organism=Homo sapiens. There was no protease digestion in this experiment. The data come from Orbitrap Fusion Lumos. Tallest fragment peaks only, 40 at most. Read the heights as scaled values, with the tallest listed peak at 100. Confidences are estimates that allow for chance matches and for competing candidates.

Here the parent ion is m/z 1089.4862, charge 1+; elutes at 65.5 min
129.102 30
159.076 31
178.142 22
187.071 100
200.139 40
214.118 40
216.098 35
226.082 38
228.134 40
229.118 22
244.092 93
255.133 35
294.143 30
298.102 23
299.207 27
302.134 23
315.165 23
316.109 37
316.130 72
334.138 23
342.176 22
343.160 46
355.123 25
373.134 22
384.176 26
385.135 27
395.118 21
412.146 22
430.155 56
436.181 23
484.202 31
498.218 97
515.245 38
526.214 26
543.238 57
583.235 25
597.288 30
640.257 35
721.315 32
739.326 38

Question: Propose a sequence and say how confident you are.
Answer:
1. GEENIGGVEW | very high

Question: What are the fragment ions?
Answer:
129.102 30 ?
159.076 31 a2
178.142 22 ?
187.071 100 b2
200.139 40 ?
214.118 40 internal-GGV
216.098 35 ?
226.082 38 ?
228.134 40 internal-IGG
229.118 22 ?
244.092 93 ?
255.133 35 ?
294.143 30 ?
298.102 23 ?
299.207 27 ?
302.134 23 ?
315.165 23 ?
316.109 37 b3
316.130 72 y2-H2O
334.138 23 y2
342.176 22 internal-NIGG
343.160 46 internal-GGVE
355.123 25 internal-EEN-H2O
373.134 22 internal-EEN
384.176 26 ?
385.135 27 ?
395.118 21 ?
412.146 22 ?
430.155 56 b4
436.181 23 ?
484.202 31 ?
498.218 97 ?
515.245 38 a5
526.214 26 b5-NH3
543.238 57 b5
583.235 25 b6-NH3
597.288 30 ?
640.257 35 b7-NH3
721.315 32 ?
739.326 38 b8-NH3

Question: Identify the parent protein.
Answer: General transcription factor 3C polypeptide 6 (GTF3C6, Q969F1), residues 116 to 125.

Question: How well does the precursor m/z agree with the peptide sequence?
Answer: The expected m/z is 1089.4847, making the error +1.3 ppm.